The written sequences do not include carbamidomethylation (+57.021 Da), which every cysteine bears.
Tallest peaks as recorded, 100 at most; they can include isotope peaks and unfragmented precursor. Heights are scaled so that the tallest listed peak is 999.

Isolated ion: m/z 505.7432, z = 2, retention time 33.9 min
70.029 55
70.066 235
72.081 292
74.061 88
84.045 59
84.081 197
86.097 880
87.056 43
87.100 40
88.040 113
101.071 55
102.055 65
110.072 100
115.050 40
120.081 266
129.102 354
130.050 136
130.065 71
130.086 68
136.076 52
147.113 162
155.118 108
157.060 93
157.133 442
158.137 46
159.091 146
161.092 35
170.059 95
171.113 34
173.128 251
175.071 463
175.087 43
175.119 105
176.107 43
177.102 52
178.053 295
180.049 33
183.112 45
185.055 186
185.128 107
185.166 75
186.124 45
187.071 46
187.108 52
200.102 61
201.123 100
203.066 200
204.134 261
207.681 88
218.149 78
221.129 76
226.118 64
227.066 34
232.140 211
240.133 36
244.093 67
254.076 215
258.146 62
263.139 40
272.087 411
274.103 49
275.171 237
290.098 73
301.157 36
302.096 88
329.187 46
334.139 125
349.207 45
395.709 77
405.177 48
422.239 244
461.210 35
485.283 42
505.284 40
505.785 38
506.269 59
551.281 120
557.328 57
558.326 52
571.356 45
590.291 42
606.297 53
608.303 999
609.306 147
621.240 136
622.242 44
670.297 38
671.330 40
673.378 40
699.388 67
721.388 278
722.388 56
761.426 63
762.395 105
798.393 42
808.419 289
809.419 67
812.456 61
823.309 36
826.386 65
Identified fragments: 84.045 is immonium E-H2O, 84.081 is immonium K-NH3, 86.097 is immonium L/I, 87.100 is immonium L/I isotope, 88.040 is a1, 102.055 is immonium E, 120.081 is immonium F, 129.102 is y1-H2O, 130.086 is y1-NH3, 147.113 is y1, 171.113 is internal LG, 173.128 is internal SL-CO, 175.071 is a2, 183.112 is internal SL-H2O, 185.055 is b2-H2O, 186.124 is y2-H2O, 187.071 is internal GE, 187.108 is y2-NH3, 201.123 is internal SL, 203.066 is b2, 204.134 is y2, 258.146 is y3-NH3, 272.087 is b3-H2O, 275.171 is y3, 290.098 is b3, 334.139 is internal GEF, 395.709 is y8-H2O++, 405.177 is internal GEFA, 422.239 is y4, 551.281 is y5, 590.291 is y6-H2O, 608.303 is y6, 609.306 is y6 isotope, 721.388 is y7, 722.388 is y7 isotope, 808.419 is y8, 809.419 is y8 isotope
Ranking:
1. DSSLGEFAGK	almost certain, 99%
Calculated monoisotopic mass: 1009.4716 Da; Precursor error: +0.2 ppm; Share of listed intensity explained: 58%; Backbone bonds with an ion: 8 of 9; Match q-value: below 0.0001; Source protein: Glutathione peroxidase (RAM_08375, A0A9R0NT89); Residues whose order the peaks leave open: D1-S2

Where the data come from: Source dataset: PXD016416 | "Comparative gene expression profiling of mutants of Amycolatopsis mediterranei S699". Sample: Amycolatopsis mediterranei S699. Experimental condition: material: cells. The protease used was trypsin. The mass spectrometer used for acquisition was Q Exactive.